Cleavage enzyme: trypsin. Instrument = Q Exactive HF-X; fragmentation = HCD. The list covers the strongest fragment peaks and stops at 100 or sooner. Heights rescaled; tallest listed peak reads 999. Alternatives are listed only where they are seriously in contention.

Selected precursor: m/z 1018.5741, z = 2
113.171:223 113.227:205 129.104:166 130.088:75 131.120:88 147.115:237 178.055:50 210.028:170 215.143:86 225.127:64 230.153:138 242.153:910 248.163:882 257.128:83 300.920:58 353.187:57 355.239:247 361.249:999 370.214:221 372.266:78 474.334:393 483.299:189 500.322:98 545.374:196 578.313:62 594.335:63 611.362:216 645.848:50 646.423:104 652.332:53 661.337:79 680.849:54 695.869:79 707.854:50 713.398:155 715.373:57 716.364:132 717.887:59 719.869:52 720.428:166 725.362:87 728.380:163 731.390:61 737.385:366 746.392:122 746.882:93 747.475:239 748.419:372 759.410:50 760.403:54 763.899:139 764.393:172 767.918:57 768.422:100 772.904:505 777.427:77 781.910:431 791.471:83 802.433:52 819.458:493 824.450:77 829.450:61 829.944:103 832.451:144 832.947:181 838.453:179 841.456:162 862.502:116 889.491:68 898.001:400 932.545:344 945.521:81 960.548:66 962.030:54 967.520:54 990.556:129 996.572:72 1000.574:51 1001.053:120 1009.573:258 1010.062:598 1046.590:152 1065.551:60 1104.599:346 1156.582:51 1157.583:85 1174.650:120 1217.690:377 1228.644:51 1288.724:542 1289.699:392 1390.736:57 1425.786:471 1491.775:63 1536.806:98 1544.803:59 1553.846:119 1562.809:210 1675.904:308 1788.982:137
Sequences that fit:
#1 LQIQQHALNQDTTAIITK 0.50
#2 LQIQQHAINQDTTAIITK 0.50
Mass alone cannot separate the I and L versions.
Measured neutral mass: 2035.134 Da
Fragment matches, taking the likeliest candidate: 129.104 y1-H2O; 130.088 y1-NH3; 147.115 y1; 215.143 internal-IT; 225.127 b2-NH3; 230.153 y2-H2O; 242.153 b2; 248.163 y2; 257.128 internal-QQ; 355.239 b3; 361.249 y3; 370.214 internal-QIQ; 474.334 y4; 483.299 b4; 545.374 y5; 594.335 b5-NH3; 611.362 b5; 646.423 y6; 695.869 b12^2; 713.398 y13^2; 720.428 a6; 731.390 b6-NH3; 737.385 b13-H2O^2; 746.392 b13^2; 747.475 y7; 748.419 b6; 768.422 y14-H2O^2; 772.904 b14-H2O^2; 777.427 y14^2; 781.910 b14^2; 802.433 b7-NH3; 819.458 b7; 829.450 b15-H2O^2; 829.944 b15-NH3^2; 832.451 y15-H2O^2; 832.947 y15-NH3^2; 838.453 b15^2; 841.456 y15^2; 862.502 y8; 889.491 y16-NH3^2; 898.001 y16^2; 932.545 b8; 945.521 b17^2; 962.030 y17^2; 990.556 y9; 1009.573 prec-H2O^2; 1010.062 prec-NH3^2; 1046.590 b9; 1104.599 y10; 1174.650 b10; 1217.690 y11; 1288.724 y12; 1390.736 b12; 1425.786 y13; 1491.775 b13; 1544.803 b14-H2O; 1553.846 y14; 1562.809 b14; 1675.904 b15; 1788.982 b16